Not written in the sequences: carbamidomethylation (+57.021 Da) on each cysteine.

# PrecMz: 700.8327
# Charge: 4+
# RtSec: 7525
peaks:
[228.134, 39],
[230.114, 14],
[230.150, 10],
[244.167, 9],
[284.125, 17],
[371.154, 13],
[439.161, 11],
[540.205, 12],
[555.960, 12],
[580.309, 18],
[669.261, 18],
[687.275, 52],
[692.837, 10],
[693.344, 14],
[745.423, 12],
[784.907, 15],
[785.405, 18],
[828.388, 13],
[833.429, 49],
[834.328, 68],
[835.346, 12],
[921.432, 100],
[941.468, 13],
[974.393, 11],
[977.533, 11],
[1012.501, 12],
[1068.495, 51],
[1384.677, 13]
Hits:
  DAHDTFFVSDPAISTKFPEDYLER	90%
Modified residues: none | Error: -0.4 ppm | Share of listed intensity explained: 78% | Bond coverage: 10 of 23 | Protein: phenylalanine--tRNA ligase (fars-1, Q9GYS8) | Taxon: Caenorhabditis elegans | Measured neutral mass: 2799.302 Da
What each peak is: y4 (580.31); y7 (921.43); y8 (1068.50); y11 (1384.68); y11(2+) (692.84); y13(2+) (784.91); y14(2+) (833.43); y14(3+) (555.96); b4 (439.16); b5 (540.21); b6 (687.28); b7 (834.33); b6-H2O (669.26); internal TK (230.15); internal DPA (284.13); internal SDPA (371.15); y11(2+)+i (693.34); y13(2+)+i (785.41)

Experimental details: The sample derives from Caenorhabditis elegans. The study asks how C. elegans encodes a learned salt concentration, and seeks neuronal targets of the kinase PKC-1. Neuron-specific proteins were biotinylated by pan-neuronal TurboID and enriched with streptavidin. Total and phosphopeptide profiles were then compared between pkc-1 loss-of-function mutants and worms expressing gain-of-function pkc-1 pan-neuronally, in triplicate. Conditions of this sample: material: whole animals, neuronal proteins labelled by TurboID; genotype: pan-neuronal pkc-1(A160E) gain of function; pan-neuronal TurboID; time: young adult; extract: streptavidin-enriched proteins, total peptides. Digestion enzyme: trypsin. Instrument: Q Exactive HF, HCD.